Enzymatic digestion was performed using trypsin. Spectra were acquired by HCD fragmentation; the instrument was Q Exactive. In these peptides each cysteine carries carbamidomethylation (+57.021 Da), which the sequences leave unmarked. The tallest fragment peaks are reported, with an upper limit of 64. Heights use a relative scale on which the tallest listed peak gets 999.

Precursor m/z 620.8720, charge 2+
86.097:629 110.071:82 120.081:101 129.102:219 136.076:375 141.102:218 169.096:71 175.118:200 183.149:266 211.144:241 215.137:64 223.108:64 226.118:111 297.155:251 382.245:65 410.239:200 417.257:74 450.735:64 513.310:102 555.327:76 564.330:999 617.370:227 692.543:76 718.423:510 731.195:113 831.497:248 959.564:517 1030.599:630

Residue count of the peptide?
The peptide is 11 residues long.

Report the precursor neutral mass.
1239.729 Da, from (m/z − 1.00728) × 2.

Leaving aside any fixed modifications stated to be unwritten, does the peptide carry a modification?
Yes, specifically a diglycine remnant of ubiquitin on K10.

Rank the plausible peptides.
LPAGALTSIK(gg)R, probability 99%

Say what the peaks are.
564.33 (y10^2+); 1030.60 (y9); 86.10 (imm L/I); 959.56 (y8); 718.42 (y5); 183.15 (a2); 297.16 (int(PAGA)); 831.50 (y6); 211.14 (b2); 617.37 (y4); 141.10 (int(PA-CO)); 175.12 (y1); 410.24 (b5); 226.12 (int(PAG)); 513.31 (y3-NH3); 555.33 (y10-H2O^2+); 417.26 (y2); 169.10 (int(PA)); 382.25 (a5); 215.14 (int(LT))

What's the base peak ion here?
The m/z 564.330 peak is y10^2+, meaning the last 10 residues (PAGALTSIKR), charge 2+.

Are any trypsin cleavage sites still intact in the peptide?
The peptide contains none.